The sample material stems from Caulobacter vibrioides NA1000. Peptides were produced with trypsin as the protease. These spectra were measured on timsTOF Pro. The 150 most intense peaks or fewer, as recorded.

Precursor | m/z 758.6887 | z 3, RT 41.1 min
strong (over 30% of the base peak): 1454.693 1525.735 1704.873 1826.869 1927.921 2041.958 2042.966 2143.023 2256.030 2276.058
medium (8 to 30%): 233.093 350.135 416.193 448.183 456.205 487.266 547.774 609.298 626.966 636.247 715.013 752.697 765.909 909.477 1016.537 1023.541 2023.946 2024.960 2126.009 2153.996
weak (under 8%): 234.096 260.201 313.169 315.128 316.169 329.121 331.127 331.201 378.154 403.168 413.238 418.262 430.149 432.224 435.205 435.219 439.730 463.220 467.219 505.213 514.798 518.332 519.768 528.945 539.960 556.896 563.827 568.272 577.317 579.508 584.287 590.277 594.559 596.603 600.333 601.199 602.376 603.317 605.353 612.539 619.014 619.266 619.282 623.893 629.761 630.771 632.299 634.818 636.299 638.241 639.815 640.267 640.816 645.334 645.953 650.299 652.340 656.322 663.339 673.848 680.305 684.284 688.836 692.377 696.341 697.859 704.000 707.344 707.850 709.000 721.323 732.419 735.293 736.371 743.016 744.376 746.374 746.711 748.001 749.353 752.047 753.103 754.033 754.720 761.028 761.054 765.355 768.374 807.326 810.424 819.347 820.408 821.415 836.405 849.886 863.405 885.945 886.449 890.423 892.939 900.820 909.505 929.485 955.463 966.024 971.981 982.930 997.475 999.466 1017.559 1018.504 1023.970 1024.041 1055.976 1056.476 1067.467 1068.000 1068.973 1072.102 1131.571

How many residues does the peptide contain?
It contains 21 residues.

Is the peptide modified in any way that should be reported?
No, nothing to report.

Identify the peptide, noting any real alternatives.
1. MTNTGMLAGEHDPQEMIASLK	0.99

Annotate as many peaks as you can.
233.09: b2, 260.20: y2, 316.17: internal MLA, 329.12: b3-H2O, 418.26: y4, 448.18: b4, 505.21: b5, 629.76: b12 2+, 634.82: y11 2+, 636.25: b6, 715.01: y20 3+, 752.70: prec-H2O 3+, 955.46: y18-H2O 2+, 1016.54: y9, 1055.98: b20-NH3 2+, 1056.48: b20-NH3 2+ iso1, 1131.57: y10, 1454.69: y13, 1525.74: y14, 1826.87: y17, 1927.92: y18, 2023.95: y19-H2O, 2024.96: y19-NH3, 2041.96: y19, 2042.97: y19 iso1, 2126.01: y20-NH3, 2143.02: y20